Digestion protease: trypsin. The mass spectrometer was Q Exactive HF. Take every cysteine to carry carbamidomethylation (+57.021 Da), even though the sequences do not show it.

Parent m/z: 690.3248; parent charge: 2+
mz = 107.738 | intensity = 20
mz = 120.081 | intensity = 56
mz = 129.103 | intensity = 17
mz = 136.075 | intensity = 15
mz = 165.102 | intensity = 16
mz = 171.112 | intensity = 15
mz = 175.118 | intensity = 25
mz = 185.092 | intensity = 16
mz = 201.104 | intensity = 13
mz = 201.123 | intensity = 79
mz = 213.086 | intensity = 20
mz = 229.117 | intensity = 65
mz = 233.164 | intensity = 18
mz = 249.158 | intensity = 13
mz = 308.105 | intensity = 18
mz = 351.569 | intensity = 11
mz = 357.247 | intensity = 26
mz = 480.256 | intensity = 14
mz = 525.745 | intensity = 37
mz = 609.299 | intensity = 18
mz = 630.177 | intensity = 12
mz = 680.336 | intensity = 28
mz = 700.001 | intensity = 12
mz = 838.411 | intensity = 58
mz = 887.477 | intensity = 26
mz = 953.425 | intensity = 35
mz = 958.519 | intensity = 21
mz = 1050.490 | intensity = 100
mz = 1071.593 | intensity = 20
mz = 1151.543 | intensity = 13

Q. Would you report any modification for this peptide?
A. No.

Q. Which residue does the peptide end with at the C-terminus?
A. Arginine (R)

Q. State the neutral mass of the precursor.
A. Neutral mass: 1378.635 Da; formula: (m/z − 1.00728) × 2.

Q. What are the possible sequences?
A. {"DLTPDSAAEFSAR": "99%"}

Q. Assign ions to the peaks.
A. 120.081 -> imm. F; 175.118 -> y1; 185.092 -> int. PD-CO; 201.123 -> a2; 213.086 -> int. PD; 229.117 -> b2; 480.256 -> y4; 525.745 -> y10²⁺; 609.299 -> y5; 680.336 -> y6; 838.411 -> y8; 953.425 -> y9; 1050.490 -> y10; 1151.543 -> y11

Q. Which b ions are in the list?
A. b2.

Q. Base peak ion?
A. The identity of the m/z 1050.490 peak is y10: the last 10 residues (PDSAAEFSAR), charge 1+.

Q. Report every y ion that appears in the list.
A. y1, y4, y5, y6, y8, y9, y10 and y11.